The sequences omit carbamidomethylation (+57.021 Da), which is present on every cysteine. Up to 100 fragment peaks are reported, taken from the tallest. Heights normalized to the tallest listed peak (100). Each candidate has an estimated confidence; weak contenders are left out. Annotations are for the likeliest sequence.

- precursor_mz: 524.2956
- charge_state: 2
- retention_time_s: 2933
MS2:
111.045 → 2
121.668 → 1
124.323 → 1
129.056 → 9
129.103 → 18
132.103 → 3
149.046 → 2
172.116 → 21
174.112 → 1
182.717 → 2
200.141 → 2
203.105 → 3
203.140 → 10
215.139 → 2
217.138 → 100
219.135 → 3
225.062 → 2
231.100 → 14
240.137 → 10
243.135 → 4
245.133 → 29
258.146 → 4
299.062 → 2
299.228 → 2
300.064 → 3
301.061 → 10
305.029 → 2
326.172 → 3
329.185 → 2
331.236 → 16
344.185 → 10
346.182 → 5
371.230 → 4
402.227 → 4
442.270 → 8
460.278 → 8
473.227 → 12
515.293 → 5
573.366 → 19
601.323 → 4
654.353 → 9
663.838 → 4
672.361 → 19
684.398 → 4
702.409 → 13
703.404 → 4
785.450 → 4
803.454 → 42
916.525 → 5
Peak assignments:
ion	m/z
y1	132.10
internal-KA	200.14
internal-TE-28	203.11
y2	203.14
internal-LT	215.14
a2	217.14
internal-TE	231.10
internal-EK-18	240.14
internal-EL	243.14
b2	245.13
internal-EK	258.15
internal-LTE-18	326.17
internal-EKA	329.19
y3	331.24
internal-LTE	344.19
b3	346.18
internal-LEK	371.23
y7^2	402.23
y4-18	442.27
y4	460.28
internal-TELE	473.23
precursor-18^2	515.29
y5	573.37
y6-18	684.40
y6	702.41
y7-18	785.45
y7	803.45
Call: MLTELEKAL
Chance of being right: 99%
Calculated monoisotopic mass: 1046.5682 Da | Protein's organism: Homo sapiens | Order not shown by the fragments: M1-L2

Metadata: The specimen is from Homo sapiens. Which fragmentation method? HCD.